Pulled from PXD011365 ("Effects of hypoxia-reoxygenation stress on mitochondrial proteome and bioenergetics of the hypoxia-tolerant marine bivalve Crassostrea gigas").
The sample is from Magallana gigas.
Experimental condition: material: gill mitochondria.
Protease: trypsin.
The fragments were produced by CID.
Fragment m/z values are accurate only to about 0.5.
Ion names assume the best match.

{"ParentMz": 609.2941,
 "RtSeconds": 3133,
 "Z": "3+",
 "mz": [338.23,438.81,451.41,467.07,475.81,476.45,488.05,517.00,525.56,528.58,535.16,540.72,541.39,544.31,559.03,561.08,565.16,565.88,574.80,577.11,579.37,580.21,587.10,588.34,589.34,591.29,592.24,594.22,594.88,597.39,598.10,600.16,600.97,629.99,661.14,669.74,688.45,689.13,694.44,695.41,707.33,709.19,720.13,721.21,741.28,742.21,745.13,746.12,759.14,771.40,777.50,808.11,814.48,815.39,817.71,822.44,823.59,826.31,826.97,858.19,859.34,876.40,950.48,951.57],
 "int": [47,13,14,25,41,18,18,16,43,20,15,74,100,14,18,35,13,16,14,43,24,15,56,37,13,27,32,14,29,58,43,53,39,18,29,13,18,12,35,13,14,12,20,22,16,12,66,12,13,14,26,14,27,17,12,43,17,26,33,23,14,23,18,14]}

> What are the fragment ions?
mz,ion
338.23,y2 +YR
451.41,y3 +L
579.37,y4 +Q
694.44,y5 +D
822.44,y6 +Q
950.48,y7 +Q
475.81,y7 2+
525.56,y8 2+ +V
561.08,y9 2+ +A
661.14,y11 2+ +VT
777.50,b7
876.40,b8 +V
438.81,b8 2+
745.13,b13 2+
688.45,b12 2+ or b6-H2O
695.41,y5 M+1
823.59,y6 M+1

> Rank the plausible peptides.
EFNDVTAVQQDQLYR
Posterior probability: 99%
Runners-up: none found

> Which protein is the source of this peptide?
Cilia- and flagella-associated protein 43 (CGI_10003145, K1PDE1), residues 1391 to 1405 (shared; other genes: 2).

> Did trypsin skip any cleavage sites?
No, none.